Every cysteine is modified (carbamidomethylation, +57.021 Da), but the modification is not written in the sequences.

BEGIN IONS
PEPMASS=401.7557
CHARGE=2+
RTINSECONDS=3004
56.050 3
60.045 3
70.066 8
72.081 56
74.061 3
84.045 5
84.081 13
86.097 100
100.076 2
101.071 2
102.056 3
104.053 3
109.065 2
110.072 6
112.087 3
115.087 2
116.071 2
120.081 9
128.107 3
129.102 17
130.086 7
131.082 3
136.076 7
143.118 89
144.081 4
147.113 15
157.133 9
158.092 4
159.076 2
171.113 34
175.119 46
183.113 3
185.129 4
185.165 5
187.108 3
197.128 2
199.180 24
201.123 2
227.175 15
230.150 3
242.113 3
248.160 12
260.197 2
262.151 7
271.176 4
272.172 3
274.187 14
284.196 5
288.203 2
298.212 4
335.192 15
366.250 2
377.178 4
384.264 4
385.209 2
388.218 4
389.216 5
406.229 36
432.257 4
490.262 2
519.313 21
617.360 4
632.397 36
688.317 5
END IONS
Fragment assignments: 147.113 = y1+ +K, 248.160 = y2+ +T, 335.192 = y3+ +S, 406.229 = y4+ +A, 519.313 = y5+ +I, 632.397 = y6+ +L, 171.113 = b2+ +AV, 284.196 = b3+ +L, 129.102 = y1-H2O+, 130.086 = y1-NH3+, 230.150 = y2-H2O+, 388.218 = y4-H2O+, 143.118 = a2+, 131.082 = int. AS-CO, 157.133 = int. IA-CO, 159.076 = int. AS, 185.129 = int. IA, 199.180 = int. LI-CO, 227.175 = int. LI, 298.212 = int. LIA, 60.045 = imm S, 72.081 = imm V, 74.061 = imm T, 84.081 = imm K-NH3, 86.097 = imm L/I
Top hit: AVLIASTK
Certainty: confident
Mods: none | Chemical formula: C36H67N9O11 | Theoretical neutral mass: 801.4960 Da | Explained intensity: 73% | Bond coverage: 6 of 7 | Protein: [F-actin]-monooxygenase MICAL3 (Mical3, Q8CJ19) | Precursor neutral mass: 801.497 Da | Residues the ladder does not order: A1-V2

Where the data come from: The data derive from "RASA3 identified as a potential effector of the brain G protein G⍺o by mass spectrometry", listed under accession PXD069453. Species sampled: Mus musculus. Sample details: material: whole brain lysate immunoprecipitate; treatment: anti-Gαo IP, GDP; dose: 100 µM nucleotide; extract: gel plug in-gel tryptic digest. enzyme=trypsin. Spectra from Q Exactive Plus.